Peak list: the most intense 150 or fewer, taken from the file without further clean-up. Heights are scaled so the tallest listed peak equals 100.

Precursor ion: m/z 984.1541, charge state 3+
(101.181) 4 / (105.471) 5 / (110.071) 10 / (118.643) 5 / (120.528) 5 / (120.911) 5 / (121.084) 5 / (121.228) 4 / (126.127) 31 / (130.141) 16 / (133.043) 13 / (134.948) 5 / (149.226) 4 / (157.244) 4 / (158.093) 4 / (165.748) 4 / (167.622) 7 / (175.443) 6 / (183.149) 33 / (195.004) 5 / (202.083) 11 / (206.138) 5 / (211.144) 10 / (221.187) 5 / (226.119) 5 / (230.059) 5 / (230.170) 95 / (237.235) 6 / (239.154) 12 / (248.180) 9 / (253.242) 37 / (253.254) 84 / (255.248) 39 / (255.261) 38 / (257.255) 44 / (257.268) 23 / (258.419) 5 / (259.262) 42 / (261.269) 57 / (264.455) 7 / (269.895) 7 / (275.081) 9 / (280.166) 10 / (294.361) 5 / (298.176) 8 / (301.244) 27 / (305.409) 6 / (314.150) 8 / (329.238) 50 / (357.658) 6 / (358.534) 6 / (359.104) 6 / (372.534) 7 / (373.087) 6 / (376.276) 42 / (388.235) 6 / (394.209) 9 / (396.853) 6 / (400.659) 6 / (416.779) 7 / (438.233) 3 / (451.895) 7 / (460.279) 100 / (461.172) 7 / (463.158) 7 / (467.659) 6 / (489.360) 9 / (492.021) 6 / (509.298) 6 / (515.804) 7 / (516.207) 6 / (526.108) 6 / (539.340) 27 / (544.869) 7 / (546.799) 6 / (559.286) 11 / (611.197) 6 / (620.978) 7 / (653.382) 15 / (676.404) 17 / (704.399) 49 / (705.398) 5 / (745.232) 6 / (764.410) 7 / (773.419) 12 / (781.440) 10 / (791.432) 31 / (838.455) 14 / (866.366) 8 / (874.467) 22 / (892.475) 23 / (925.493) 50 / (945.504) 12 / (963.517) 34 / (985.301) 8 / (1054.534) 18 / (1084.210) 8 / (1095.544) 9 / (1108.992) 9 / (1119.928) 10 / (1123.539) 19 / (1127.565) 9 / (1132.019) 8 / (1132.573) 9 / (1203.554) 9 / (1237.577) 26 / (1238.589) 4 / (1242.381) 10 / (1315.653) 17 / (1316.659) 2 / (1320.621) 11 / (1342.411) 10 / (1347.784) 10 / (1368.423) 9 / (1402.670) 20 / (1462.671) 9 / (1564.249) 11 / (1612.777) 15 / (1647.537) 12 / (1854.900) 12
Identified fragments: 376.276: y1, 539.340: y2, 653.382: y3, 781.440: y4, 838.455: y5, 925.493: y6, 1054.534: y7, 1315.653: y9, 1402.670: y10, 329.238: b1, 460.279: b2, 704.399: b4, 791.432: b5, 892.475: b6, 963.517: b7, 1123.539: b8, 764.410: y4-17, 773.419: b5-18, 874.467: b6-18, 945.504: b7-18, 1320.621: b10-18, 301.244: a1, 676.404: a4, 280.166: int PLS-18, 298.176: int PLS, 559.286: int PLSNF, 133.043: C(cam) immonium, 230.170: whole tag, 126.127: reporter, 130.141: reporter, 705.398: b4 isotope, 1316.659: y9 isotope
Matches:
  [TMT6plex]-VMPFSTAC[Carbamidomethyl]NTPLSNFESGQNYK[TMT6plex]	confident
Modified residues: a TMT 6/10/11-plex tag on the N-terminus, carbamidomethylation on C8 and a TMT 6/10/11-plex tag on K22 | Theoretical neutral mass: 2949.4407 Da | Precursor mass error: -0.1 ppm | From protein: Isoleucine--tRNA ligase, cytoplasmic (MGAL_10B019699, A0A8B6DZ60) | Protein positions: 178-199 | Organism: Mytilus galloprovincialis | Precursor neutral mass: 2949.440 Da

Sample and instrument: Sample: Mytilus galloprovincialis. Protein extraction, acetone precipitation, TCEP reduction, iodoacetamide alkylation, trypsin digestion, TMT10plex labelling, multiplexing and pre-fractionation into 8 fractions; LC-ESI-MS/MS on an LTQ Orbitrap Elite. Sample details: material: oocytes; multiplexed conditions: seawater control, DMSO 1.5 M, ethylene glycol 1.5 M, each cryoprotectant with flash freezing or monitored slow freezing; fraction: 7. Proteins were cut into peptides with trypsin. Instrument for these spectra: LTQ Orbitrap Elite.